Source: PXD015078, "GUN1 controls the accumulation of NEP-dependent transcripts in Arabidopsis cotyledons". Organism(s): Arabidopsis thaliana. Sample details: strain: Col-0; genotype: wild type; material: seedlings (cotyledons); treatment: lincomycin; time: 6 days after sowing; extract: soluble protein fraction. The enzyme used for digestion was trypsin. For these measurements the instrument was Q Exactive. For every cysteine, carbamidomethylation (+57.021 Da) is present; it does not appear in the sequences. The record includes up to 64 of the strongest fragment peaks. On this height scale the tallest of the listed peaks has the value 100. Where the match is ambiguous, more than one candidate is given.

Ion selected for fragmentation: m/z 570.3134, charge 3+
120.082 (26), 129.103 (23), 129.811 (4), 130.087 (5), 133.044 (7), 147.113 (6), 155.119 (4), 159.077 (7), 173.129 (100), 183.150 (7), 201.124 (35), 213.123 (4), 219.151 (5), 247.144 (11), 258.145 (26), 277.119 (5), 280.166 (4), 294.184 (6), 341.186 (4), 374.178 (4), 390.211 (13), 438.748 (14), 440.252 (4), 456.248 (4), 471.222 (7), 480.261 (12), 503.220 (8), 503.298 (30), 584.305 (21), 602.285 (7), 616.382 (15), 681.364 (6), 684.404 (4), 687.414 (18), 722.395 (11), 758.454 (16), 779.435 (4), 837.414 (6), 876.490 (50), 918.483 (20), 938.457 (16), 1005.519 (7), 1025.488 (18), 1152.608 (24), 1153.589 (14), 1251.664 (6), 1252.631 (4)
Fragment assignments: 147.113 y1+, 779.435 y6+, 390.211 y6++, 876.490 y7+, 438.748 y7++, 1005.519 y8+, 1152.608 y9+, 1251.664 y10+, 201.124 b2+, 129.103 y1-H2O+, 130.087 y1-NH3+, 341.186 b4-H2O+, 440.252 b5-H2O+, 173.129 a2+, 159.077 internal TG, 219.151 internal VF-CO, 247.144 internal VF, 258.145 internal TGV, 277.119 internal FE, 602.285 internal PFEEV, 120.082 imm F
Peptide matches:
1) SLTGVVFEPFEEVKK, secure
PTMs: none
Elemental formula: C80H125N17O24
Monoisotopic mass: 1707.9083 Da
Precursor mass error: +5.9 ppm
Cleavages seen: 7 of 14
Observed mass: 1707.918 Da